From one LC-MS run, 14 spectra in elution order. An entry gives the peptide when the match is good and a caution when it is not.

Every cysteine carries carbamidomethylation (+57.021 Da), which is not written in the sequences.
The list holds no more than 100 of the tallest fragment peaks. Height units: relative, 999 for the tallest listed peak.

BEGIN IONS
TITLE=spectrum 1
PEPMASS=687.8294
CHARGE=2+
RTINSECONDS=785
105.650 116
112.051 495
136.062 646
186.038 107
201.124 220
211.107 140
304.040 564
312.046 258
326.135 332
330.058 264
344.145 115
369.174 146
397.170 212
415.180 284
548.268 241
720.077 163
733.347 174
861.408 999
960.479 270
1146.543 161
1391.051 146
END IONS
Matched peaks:
y6	548.268
y8	733.347
y10	861.408
y11	960.479
y13	1146.543
b3	344.145
b4	415.180
b2-H2O	211.107
b3-H2O	326.135
b4-H2O	397.170
a2	201.124
Peptide candidates:
1. EVDAVGAGQGTGDAK [90%]
Monoisotopic mass: 1373.6423 Da | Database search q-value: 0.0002 | Organism: Toxoplasma gondii | Precursor neutral mass: 1373.644 Da

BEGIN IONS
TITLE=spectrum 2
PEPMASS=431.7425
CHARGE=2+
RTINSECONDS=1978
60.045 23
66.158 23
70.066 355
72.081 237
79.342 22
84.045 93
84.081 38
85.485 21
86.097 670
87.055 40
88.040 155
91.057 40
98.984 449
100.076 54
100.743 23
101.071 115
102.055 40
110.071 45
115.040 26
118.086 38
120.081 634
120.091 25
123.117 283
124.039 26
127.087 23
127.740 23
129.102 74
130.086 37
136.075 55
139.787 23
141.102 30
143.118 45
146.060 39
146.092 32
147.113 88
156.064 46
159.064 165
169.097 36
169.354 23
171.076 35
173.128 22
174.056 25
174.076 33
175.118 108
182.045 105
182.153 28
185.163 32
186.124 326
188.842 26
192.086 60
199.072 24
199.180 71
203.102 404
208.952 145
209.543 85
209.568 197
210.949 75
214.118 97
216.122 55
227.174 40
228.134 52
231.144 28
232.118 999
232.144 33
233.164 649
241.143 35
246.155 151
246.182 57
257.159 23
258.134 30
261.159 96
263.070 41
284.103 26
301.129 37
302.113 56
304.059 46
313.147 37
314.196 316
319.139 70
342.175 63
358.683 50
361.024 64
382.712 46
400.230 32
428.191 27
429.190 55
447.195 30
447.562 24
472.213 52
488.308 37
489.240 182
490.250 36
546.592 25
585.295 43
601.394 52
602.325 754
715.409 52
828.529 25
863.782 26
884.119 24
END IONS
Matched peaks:
y1	175.118
y2	246.155
y4	489.240
y5	602.325
y6	715.409
b2	261.159
y4-NH3	472.213
y5-NH3	585.295
a2	233.164
E-H2O immonium	84.045
L/I immonium	86.097
N immonium	87.055
E immonium	102.055
F immonium	120.081
Peptide candidates:
1. FILNEAR [90%]
Monoisotopic mass: 861.4709 Da | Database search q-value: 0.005 | Organism: Toxoplasma gondii | Precursor neutral mass: 861.470 Da

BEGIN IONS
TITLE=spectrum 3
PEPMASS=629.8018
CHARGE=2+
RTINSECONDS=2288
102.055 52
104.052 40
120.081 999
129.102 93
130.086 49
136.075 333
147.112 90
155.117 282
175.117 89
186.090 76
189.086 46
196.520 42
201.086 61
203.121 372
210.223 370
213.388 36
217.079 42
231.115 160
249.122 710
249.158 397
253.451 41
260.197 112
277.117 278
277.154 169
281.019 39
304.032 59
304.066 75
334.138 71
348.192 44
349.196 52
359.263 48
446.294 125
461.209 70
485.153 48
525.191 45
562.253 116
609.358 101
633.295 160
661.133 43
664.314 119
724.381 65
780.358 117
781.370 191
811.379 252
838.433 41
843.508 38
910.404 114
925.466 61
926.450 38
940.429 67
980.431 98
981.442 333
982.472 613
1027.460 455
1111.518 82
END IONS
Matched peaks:
y1	147.112
y2	260.197
y3	359.263
y4	446.294
y5	609.358
y6	724.381
y7	838.433
y8	925.466
y9	982.472
y10	1111.518
b2	277.117
b3	334.138
y1-H2O	129.102
y1-NH3	130.086
a2	249.122
E immonium	102.055
F immonium	120.081
Y immonium	136.075
Peptide candidates:
1. FEGSNDYSVLK [99%]
Monoisotopic mass: 1257.5877 Da | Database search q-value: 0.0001 | Organism: Toxoplasma gondii | Precursor neutral mass: 1257.589 Da

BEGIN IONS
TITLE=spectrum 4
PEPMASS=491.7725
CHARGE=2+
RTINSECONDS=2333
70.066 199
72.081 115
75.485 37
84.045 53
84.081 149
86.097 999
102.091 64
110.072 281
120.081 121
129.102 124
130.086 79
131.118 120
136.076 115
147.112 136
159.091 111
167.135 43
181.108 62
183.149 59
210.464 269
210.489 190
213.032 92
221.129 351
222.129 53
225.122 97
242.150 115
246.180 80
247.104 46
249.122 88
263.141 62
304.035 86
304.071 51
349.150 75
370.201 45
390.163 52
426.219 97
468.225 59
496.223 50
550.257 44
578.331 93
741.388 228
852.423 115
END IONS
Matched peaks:
y1	147.112
y2	246.180
y5	578.331
y6	741.388
b2	242.150
y1-H2O	129.102
y1-NH3	130.086
y7-NH3	852.423
b2-NH3	225.122
internal YAN	349.150
V immonium	72.081
Q-NH3 immonium	84.045
K-NH3 immonium	84.081
L/I immonium	86.097
F immonium	120.081
Y immonium	136.076
Peptide candidates:
1. IQYANFVK [98%]
Monoisotopic mass: 981.5284 Da | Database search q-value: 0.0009 | Organism: Toxoplasma gondii | Precursor neutral mass: 981.530 Da

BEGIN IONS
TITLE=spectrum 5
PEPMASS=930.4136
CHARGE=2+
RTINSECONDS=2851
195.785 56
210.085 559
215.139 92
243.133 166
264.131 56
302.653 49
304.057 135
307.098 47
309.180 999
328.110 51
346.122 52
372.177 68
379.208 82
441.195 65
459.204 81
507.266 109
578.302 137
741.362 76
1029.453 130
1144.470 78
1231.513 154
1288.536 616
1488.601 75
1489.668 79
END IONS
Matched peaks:
y3	379.208
y5	507.266
y6	578.302
y7	741.362
y9	1029.453
y10	1144.470
y11	1231.513
y12	1288.536
b2	243.133
b3	372.177
b4	459.204
b4-H2O	441.195
a2	215.139
internal EES-H2O	328.110
internal EES	346.122
Peptide candidates:
1. IEESLGSDCQYAGAGFR [99%]
Monoisotopic mass: 1858.8156 Da | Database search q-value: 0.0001 | Organism: Toxoplasma gondii | Precursor neutral mass: 1858.813 Da

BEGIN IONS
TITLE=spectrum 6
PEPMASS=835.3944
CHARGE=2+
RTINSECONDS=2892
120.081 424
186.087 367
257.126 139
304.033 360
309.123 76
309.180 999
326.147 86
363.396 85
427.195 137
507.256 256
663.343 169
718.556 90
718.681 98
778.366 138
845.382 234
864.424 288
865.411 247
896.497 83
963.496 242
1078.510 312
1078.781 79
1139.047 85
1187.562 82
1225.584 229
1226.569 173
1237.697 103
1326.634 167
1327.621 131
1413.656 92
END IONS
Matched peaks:
y4	507.256
y6	663.343
y8	864.424
y9	963.496
y10	1078.510
y11	1225.584
y12	1326.634
y13	1413.656
b2	186.087
b3	257.126
b4-H2O	326.147
b5-H2O	427.195
F immonium	120.081
Peptide candidates:
1. ANASTFDVSNGVCSLK [99%]
Monoisotopic mass: 1668.7777 Da | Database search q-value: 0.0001 | Organism: Toxoplasma gondii | Precursor neutral mass: 1668.774 Da

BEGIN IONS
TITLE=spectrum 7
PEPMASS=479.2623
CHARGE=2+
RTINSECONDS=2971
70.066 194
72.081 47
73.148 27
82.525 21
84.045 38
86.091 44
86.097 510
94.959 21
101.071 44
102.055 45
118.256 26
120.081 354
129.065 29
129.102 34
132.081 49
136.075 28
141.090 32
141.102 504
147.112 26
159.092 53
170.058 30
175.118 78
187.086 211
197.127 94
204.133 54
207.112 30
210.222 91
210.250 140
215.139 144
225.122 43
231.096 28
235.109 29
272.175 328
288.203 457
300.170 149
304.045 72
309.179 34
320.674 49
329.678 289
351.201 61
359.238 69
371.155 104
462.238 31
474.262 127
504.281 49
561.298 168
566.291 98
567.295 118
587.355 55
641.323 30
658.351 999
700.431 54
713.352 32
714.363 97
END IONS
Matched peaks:
y1	175.118
y2	288.203
y4	504.281
y5	561.298
y6	658.351
y6²⁺	329.678
b2	300.170
y6-NH3	641.323
y6-H2O²⁺	320.674
a2	272.175
internal PGTD	371.155
P immonium	70.066
L/I immonium	86.097
W immonium	159.092
Peptide candidates:
1. LWPGTDLR [95%]
Monoisotopic mass: 956.5080 Da | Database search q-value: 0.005 | Organism: Toxoplasma gondii | Precursor neutral mass: 956.510 Da

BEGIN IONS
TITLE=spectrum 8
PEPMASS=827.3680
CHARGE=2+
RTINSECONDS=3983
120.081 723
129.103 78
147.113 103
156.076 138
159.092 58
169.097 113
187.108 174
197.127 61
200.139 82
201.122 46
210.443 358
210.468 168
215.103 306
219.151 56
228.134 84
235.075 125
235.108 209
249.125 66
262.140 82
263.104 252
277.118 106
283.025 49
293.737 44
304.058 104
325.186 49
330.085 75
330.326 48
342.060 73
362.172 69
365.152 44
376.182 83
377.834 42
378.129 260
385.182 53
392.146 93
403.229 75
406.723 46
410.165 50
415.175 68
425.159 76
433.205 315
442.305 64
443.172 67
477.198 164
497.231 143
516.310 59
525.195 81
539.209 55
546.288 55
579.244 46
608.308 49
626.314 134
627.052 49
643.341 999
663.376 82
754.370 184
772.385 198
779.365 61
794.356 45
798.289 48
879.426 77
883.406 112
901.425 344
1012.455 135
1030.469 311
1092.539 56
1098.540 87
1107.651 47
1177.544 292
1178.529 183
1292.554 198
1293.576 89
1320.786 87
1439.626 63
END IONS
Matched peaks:
y1	147.113
y2	262.140
y3	376.182
y4	433.205
y5	546.288
y6	643.341
y7	772.385
y8	901.425
y9	1030.469
y10	1177.544
y11	1292.554
y12	1439.626
b2	215.103
b3	362.172
b4	477.198
y1-H2O	129.103
y6-NH3	626.314
y7-H2O	754.370
y9-H2O	1012.455
a2	187.108
internal DF-CO	235.108
internal FE-CO	249.125
internal DF	263.104
internal FE	277.118
internal DFD	378.129
internal DFE	392.146
internal PLGND	497.231
internal DFDF	525.195
F immonium	120.081
Peptide candidates:
1. VDFDFEEEPLGNDK [99%]
Monoisotopic mass: 1652.7206 Da | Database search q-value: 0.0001 | Organism: Toxoplasma gondii | Precursor neutral mass: 1652.721 Da

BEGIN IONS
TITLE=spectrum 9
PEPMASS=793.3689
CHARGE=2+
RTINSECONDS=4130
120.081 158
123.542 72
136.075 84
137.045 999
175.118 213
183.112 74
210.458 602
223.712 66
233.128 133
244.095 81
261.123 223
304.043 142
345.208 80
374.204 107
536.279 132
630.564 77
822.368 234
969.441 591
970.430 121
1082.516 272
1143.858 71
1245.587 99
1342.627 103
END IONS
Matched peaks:
y1	175.118
y4	536.279
y7	822.368
y8	969.441
y9	1082.516
y10	1245.587
y11	1342.627
b2	244.095
internal PY-CO	233.128
internal PY	261.123
internal PYL	374.204
F immonium	120.081
Y immonium	136.075
Peptide candidates:
1. ENPYLFNGDFVDR [99%]
Monoisotopic mass: 1584.7209 Da | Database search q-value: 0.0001 | Organism: Toxoplasma gondii | Precursor neutral mass: 1584.723 Da

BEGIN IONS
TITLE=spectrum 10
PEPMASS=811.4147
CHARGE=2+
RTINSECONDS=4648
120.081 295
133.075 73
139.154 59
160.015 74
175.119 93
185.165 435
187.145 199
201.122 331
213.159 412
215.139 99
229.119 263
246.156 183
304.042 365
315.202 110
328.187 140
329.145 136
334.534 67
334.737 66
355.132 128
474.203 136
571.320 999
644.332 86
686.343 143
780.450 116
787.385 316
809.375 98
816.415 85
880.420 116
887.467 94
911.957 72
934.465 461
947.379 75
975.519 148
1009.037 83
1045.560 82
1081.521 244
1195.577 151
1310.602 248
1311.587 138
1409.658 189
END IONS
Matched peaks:
y1	175.119
y2	246.156
y5	571.320
y6	686.343
y7	787.385
y8	934.465
y9	1081.521
y10	1195.577
y11	1310.602
y12	1409.658
b2	213.159
a2	185.165
internal VE-CO	201.122
internal VE	229.119
internal VDN	329.145
F immonium	120.081
Peptide candidates:
1. IVVDNFFTDPVEAR [99%]
Monoisotopic mass: 1620.8148 Da | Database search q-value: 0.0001 | Organism: Toxoplasma gondii | Precursor neutral mass: 1620.815 Da

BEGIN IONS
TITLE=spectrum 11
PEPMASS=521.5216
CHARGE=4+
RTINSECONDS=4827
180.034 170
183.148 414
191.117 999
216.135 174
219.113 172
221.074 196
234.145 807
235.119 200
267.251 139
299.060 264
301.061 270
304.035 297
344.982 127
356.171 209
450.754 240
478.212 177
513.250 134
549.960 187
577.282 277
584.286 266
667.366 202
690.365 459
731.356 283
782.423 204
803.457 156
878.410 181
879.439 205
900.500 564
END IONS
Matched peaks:
y2	234.145
y4	478.212
y5	577.282
y6	690.365
y7	803.457
y8	900.500
y8²⁺	450.754
b2	219.113
y2-H2O	216.135
a2	191.117
internal PH	235.119
internal AFH	356.171
internal PIIVED	667.366
Peptide candidates:
1. AFAFHLDFPHPIIVEDSK [90%]
Monoisotopic mass: 2082.0575 Da | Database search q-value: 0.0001 | Organism: Toxoplasma gondii | Precursor neutral mass: 2082.057 Da

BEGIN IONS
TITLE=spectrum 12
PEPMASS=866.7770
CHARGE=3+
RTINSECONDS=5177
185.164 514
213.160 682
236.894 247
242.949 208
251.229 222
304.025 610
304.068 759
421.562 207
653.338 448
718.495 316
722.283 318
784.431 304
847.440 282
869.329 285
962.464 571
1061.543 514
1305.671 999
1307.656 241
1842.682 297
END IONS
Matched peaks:
y8	847.440
y9	962.464
y10	1061.543
y12	1305.671
y12²⁺	653.338
b2	213.160
a2	185.164
Peptide candidates:
1. VLVPYM[Oxidation]GGAEFLPFVDAGEESVKK [60%]
Precursor neutral mass: 2597.309 Da

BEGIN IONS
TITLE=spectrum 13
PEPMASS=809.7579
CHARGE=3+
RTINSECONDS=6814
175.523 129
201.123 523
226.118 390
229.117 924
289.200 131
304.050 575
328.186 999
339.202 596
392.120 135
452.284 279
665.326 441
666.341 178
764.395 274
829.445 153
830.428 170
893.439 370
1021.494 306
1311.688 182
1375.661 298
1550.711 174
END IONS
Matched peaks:
y5	665.326
y6	764.395
y7	893.439
y8	1021.494
y11	1375.661
b2	229.117
b3	328.186
a2	201.123
internal PQ	226.118
internal PQL	339.202
internal PQLI	452.284
Peptide candidates:
1. DLVVPQLISSPAWQEVTEM[Oxidation]LR [90%]
Monoisotopic mass: 2426.2515 Da | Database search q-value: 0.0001 | Organism: Toxoplasma gondii | Precursor neutral mass: 2426.252 Da

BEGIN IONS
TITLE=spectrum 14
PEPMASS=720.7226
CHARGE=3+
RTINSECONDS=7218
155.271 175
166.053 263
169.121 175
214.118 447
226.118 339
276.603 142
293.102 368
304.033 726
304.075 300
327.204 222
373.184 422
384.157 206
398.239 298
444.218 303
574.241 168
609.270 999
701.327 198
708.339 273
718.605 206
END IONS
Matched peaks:
y1	166.053
y3	384.157
y5	609.270
y6	708.339
b2	214.118
b3	327.204
b4	398.239
internal PQ	226.118
internal PQF	373.184
Peptide candidates:
1. VNIAIQTIMNQLIVPQFAM[Oxidation] [90%]
Monoisotopic mass: 2159.1483 Da | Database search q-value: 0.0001 | Organism: Toxoplasma gondii | Precursor neutral mass: 2159.146 Da

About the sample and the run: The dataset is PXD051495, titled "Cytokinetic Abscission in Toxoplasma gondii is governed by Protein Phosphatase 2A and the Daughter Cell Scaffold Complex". Source species: Toxoplasma gondii. Protease used: trypsin. Instrument used: Q Exactive HF.